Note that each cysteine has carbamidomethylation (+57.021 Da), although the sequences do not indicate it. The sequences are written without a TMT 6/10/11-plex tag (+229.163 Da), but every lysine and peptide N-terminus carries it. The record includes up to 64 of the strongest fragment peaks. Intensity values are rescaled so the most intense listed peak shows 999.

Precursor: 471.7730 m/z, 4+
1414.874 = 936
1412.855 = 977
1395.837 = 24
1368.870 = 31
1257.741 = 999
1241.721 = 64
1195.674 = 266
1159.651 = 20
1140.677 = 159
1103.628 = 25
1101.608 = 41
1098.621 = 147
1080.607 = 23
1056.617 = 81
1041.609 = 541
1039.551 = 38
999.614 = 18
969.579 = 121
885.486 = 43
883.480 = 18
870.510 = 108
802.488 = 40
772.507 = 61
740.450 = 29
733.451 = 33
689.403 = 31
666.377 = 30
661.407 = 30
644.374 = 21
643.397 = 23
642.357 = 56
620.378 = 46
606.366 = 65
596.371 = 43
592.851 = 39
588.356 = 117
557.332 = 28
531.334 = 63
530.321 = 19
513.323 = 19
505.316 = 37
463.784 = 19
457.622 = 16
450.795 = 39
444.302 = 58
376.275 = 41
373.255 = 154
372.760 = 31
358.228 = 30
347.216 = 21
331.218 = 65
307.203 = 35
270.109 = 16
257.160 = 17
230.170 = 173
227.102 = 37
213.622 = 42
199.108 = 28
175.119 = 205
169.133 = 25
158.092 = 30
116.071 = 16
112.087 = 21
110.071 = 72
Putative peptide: TLSGTPEVHSNKR
Certainty: confident
Next best: none close
Theoretical neutral mass: 1883.0631 Da; Precursor mass error: -0.1 ppm; Share of listed intensity explained: 24%; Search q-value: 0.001; Order taken from the database: S10-K12
Peaks accounted for: Imm-H 110.07 | Imm-R-NH3 112.09 | y1-NH3 158.09 | y1 175.12 | tag ion 230.17 | b1 331.22 | y4-H2O^2 358.23 | b2 444.30 | b3-H2O 513.32 | b3 531.33 | b4 588.36 | a5 661.41 | b5 689.40 | y4 733.45 | y5 870.51 | y6 969.58 | y7-H2O 1080.61 | y7 1098.62 | y8 1195.67

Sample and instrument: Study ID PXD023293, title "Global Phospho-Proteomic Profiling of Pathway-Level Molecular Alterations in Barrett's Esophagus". Sampled organism(s): Homo sapiens. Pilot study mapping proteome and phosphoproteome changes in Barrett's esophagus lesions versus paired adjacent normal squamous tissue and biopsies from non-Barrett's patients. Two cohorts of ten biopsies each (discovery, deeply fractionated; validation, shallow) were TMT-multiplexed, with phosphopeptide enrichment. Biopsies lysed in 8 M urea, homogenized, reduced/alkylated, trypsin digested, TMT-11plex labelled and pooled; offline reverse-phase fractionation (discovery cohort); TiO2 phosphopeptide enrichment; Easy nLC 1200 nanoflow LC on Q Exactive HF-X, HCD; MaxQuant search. Conditions of this sample: material: esophageal biopsy; multiplexed: Barrett's esophagus, paired adjacent normal and non-Barrett's control biopsies. Digestion was done with trypsin. The peptides were measured on Q Exactive HF-X. Fragment peaks have been charge-reduced to 1+ wherever their charge could be determined.